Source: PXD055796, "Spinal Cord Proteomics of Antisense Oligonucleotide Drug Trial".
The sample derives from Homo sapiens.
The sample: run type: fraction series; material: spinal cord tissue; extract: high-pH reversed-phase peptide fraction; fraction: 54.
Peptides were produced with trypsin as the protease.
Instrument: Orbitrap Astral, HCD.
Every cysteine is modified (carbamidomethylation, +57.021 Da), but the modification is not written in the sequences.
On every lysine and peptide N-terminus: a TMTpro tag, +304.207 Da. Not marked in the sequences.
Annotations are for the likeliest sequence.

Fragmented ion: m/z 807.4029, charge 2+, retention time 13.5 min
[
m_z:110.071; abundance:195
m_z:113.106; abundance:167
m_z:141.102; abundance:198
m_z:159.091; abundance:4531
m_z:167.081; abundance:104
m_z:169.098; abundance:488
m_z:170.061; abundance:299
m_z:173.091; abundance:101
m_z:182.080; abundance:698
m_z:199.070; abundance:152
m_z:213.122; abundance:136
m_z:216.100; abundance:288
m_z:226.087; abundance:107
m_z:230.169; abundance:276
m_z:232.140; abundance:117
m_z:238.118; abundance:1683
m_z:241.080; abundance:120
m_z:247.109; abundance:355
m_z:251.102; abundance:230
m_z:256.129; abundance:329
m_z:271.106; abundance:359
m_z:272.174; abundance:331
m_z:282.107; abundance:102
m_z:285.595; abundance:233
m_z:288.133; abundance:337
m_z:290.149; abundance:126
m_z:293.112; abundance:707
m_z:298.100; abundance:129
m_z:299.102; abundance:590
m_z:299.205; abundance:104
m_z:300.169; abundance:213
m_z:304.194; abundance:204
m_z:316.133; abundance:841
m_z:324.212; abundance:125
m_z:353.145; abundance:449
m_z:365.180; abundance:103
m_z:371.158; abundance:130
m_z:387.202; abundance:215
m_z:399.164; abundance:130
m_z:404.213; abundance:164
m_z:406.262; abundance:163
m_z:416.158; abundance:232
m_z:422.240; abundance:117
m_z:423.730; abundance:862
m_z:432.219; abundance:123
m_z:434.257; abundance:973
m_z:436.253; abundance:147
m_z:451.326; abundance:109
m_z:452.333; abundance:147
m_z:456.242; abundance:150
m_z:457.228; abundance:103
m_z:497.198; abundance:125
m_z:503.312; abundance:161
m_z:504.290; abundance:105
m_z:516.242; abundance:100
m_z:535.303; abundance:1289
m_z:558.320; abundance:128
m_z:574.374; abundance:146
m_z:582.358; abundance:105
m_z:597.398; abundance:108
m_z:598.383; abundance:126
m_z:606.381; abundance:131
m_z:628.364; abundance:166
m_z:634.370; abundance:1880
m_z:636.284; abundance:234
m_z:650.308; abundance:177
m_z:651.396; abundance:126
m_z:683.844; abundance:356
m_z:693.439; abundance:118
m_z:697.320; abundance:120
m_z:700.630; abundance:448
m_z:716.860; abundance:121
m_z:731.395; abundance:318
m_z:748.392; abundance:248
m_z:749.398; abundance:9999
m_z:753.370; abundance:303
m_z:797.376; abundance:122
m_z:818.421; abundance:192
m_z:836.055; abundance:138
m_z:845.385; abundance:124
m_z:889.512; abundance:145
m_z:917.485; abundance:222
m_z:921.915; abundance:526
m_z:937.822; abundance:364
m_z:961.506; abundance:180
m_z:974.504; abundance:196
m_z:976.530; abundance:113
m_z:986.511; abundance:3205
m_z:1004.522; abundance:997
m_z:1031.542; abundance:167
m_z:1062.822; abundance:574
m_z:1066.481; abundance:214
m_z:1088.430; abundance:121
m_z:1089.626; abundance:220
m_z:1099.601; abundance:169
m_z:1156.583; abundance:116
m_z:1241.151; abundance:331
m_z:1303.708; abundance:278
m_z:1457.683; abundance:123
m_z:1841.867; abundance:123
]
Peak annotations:
mz,ion
182.080,y1 +Y
497.198,y3 +WE
697.320,y5 +SL
434.257,b1 +E
535.303,b2 +T
634.370,b3 +V
749.398,b4 +D
917.485,b6 +PA
1004.522,b7 +S
293.112,y2-H2O
731.395,b4-H2O
986.511,b7-H2O
1099.601,b8-H2O
406.262,a1
606.381,a3
976.530,a7
141.102,internal PA-CO
169.098,internal PA
238.118,internal PAS-H2O
256.129,internal PAS
272.174,internal LW-CO
300.169,internal LW
371.158,internal DPAS
387.202,internal SLW
516.242,internal SLWE
159.091,immonium W
Sequences that fit:
  ETVDPASLWEY [confident]
Formula: C68[13C]7H109N13[15N]2O24
Calculated mass: 1612.7945 Da
Cleavages seen: 8 of 10
Organism: Homo sapiens
Precursor neutral mass: 1612.791 Da
Cleavage: one end was not made by the enzyme